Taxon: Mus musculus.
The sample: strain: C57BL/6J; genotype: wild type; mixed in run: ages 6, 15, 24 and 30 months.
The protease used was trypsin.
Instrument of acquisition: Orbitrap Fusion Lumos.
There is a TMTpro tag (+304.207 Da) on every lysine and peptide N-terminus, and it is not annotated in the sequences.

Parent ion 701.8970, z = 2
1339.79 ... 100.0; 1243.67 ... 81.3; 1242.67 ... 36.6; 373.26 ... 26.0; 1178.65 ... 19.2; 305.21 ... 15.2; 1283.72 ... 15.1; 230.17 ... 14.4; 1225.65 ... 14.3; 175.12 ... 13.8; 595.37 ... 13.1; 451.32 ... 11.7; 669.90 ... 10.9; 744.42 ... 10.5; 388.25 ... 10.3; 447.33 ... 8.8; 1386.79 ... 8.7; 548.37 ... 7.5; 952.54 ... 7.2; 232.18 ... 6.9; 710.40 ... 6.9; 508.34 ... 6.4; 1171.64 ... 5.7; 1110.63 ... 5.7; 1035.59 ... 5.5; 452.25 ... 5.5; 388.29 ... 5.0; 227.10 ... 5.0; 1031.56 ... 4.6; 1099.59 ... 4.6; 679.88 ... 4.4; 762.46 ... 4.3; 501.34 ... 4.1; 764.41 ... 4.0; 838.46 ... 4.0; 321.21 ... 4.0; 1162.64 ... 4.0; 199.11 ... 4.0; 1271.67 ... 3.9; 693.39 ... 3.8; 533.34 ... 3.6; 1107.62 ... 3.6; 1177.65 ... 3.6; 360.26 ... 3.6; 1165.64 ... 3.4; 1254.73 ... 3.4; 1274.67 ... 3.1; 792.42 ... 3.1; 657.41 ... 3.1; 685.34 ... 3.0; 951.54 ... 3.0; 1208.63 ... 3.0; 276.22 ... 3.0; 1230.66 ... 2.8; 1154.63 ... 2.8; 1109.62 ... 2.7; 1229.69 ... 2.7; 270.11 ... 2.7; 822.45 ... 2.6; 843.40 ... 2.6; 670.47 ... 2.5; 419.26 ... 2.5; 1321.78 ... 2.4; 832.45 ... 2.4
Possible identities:
1. M[+15.9949]IQDSGK: 90%
Mods: oxidation on M1
Molecular formula: C47[13C]14H105N11[15N]4O19S
Calculated mass: 1401.7783 Da
Mass error: +0.8 ppm
Backbone bonds with an ion: 6 of 6
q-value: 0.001
Protein: Dedicator of cytokinesis protein 9 (Dock9, Q8BIK4)
Organism: Mus musculus
Neutral mass: 1401.779 Da
Order taken from the database: none
Matched peaks:
| m/z | ion |
|---|---|
| 305.21 | intact tag |
| 451.32 | y1 |
| 452.25 | b1 |
| 501.34 | b2-CH4SO |
| 508.34 | y2 |
| 595.37 | y3 |
| 669.90 | precursor-CH4SO²⁺ |
| 693.39 | b3 |
| 710.40 | y4 |
| 744.42 | b4-CH4SO |
| 838.46 | y5 |
| 951.54 | y6 |